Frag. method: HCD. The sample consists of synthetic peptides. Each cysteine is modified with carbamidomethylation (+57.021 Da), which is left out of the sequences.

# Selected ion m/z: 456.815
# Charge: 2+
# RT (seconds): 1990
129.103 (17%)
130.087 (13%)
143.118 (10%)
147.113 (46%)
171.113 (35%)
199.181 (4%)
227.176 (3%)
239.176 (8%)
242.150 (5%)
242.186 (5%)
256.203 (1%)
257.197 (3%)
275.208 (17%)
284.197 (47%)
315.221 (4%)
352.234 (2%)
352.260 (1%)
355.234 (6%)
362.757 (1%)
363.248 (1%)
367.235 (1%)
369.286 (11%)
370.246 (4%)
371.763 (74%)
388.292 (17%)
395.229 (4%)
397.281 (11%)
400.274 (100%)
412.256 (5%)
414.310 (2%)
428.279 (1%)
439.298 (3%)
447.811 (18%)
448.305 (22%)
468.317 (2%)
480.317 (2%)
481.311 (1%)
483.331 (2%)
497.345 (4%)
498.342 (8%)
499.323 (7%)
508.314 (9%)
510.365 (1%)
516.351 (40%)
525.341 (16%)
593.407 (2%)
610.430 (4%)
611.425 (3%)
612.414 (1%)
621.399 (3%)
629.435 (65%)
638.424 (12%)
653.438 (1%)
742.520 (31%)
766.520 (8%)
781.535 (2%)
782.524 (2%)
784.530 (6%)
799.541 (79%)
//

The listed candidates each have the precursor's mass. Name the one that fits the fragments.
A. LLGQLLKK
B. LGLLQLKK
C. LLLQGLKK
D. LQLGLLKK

Selected: B, LGLLQLKK. Matched ions (b and y): 13 for A, 16 for B, 10 for C and 11 for D.

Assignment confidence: 0.99
Explained peaks: {"400.274": "y7(2+)", "799.541": "y7", "371.763": "y6(2+)", "629.435": "y5", "284.197": "b3", "147.113": "y1", "516.351": "y4", "171.113": "b2", "742.520": "y6", "448.305": "precursor-NH3(2+)", "447.811": "precursor-H2O(2+)", "388.292": "y3", "129.103": "y1-H2O", "275.208": "y2", "525.341": "b5", "130.087": "y1-NH3", "638.424": "b6", "369.286": "a4", "397.281": "b4", "143.118": "a2", "508.314": "b5-NH3", "766.520": "b7", "498.342": "y4-H2O", "499.323": "y4-NH3", "355.234": "internal-LLQ", "412.256": "internal-GLLQ", "242.186": "internal-LK", "242.150": "internal-LQ", "370.246": "internal-QLK", "315.221": "y5(2+)", "497.345": "a5", "610.430": "a6", "199.181": "internal-LL-CO", "227.176": "internal-LL", "257.197": "y2-H2O", "621.399": "b6-NH3", "468.317": "internal-LLQL", "483.331": "internal-LQLK", "612.414": "y5-NH3", "363.248": "y6-NH3(2+)", "256.203": "a3"}